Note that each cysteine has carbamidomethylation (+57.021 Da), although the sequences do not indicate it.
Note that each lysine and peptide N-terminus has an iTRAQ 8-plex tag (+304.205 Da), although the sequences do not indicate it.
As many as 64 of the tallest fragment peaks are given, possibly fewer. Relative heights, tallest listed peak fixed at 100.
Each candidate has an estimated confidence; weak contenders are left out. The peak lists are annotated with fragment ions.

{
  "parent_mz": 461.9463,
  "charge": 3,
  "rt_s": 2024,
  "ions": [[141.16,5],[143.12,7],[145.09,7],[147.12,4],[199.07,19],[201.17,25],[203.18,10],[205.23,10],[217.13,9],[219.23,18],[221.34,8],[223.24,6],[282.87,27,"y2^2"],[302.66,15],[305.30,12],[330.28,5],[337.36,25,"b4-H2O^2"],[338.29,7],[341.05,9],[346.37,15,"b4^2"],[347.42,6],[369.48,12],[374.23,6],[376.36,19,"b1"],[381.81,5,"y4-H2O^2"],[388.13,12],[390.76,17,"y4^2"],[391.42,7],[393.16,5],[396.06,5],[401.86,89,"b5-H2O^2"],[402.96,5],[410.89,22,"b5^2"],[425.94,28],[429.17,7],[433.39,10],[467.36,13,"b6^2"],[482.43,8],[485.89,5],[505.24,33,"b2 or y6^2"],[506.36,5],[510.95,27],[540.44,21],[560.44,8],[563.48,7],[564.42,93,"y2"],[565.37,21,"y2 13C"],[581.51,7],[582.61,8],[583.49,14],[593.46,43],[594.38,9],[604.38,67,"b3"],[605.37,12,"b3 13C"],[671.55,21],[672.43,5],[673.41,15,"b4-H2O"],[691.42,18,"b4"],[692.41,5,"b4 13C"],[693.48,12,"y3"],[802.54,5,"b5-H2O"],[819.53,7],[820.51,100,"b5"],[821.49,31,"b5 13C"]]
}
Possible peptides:
- AEVSELK, very high, 98%
PTMs: only the fixed ones | Monoisotopic mass: 1382.8231 Da | Explained intensity: 58% | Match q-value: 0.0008 | Order taken from the database: E2-V3

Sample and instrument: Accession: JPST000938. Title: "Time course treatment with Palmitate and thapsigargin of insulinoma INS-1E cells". The sample originates from Rattus rattus. Recorded for this sample: material: INS-1E insulinoma cells; strain: INS-1E. The digesting enzyme was trypsin. The measurements used LTQ Orbitrap Velos as the mass spectrometer and CID for fragmentation. Low-resolution MS/MS; allow 0.5 m/z on fragment masses.